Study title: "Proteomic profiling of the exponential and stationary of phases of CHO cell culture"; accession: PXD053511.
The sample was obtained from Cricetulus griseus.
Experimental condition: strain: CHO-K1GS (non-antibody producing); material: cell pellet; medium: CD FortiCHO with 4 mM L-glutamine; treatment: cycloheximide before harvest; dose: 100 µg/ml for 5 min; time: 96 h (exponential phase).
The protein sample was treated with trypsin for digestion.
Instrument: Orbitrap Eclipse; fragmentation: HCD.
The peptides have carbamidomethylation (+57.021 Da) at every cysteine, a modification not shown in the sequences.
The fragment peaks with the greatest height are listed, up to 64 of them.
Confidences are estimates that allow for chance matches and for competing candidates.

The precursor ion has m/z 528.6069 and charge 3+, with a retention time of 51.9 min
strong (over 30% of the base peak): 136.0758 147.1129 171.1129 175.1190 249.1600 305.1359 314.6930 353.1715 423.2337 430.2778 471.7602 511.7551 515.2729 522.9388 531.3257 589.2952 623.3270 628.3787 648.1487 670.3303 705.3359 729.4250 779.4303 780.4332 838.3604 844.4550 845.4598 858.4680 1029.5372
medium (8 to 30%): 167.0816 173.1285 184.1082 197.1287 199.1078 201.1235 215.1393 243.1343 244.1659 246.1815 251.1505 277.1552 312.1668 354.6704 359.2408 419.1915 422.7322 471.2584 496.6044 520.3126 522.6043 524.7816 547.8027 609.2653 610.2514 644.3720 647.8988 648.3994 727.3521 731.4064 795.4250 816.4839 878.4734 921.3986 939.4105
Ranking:
  QMVMHVETPTAALR 99%
Elemental formula: C67H114N20O20S2
Monoisotopic mass: 1582.7960 Da
Error: +1.8 ppm
Explained intensity: 30%
Cleavages seen: 8 of 13
Observed mass: 1582.799 Da
Fragment ions:
mz,ion
175.1190,y1
305.1359,b5-18^2+
314.6930,y6^2+
354.6704,b6-18^2+
359.2408,y3
419.1915,b7-18^2+
430.2778,y4
522.6043,parent-18^3+
522.9388,parent-18^3+ iso1
531.3257,y5
547.8027,y10^2+
609.2653,b5-18
610.2514,b5-17
628.3787,y6
729.4250,y7
838.3604,b7-17
858.4680,y8
939.4105,b8-17